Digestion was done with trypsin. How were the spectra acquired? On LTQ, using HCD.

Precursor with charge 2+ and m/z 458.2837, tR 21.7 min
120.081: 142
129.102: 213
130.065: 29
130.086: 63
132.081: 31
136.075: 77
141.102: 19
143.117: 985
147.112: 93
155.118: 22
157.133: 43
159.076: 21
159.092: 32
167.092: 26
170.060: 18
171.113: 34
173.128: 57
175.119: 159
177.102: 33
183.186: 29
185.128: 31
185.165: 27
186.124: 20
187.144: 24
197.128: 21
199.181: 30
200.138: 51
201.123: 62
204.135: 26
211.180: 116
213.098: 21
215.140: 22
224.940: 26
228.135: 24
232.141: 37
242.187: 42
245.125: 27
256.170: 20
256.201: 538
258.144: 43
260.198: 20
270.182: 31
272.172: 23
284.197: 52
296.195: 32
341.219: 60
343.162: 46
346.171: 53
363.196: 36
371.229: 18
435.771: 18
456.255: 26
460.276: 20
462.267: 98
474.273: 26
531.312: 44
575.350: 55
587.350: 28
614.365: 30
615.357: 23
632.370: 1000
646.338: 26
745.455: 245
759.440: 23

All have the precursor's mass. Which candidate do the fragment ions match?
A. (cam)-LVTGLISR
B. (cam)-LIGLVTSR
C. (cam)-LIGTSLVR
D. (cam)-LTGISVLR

B, sequence (cam)-LIGLVTSR. Match counts for b and y ions: 5 for A, 9 for B, 7 for C and 3 for D.

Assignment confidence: very likely
Peak identities: y6 (632.37), a1 (143.12), a2 (256.20), y7 (745.46), y1 (175.12), y4 (462.27), internal-VT (201.12), b3 (341.22), internal-VT-28 (173.13), y5 (575.35), y3-17 (346.17), b2 (284.20), y3 (363.20), b1 (171.11), internal-GLV (270.18), y6-18 (614.37), y2-17 (245.13), internal-GLVT (371.23)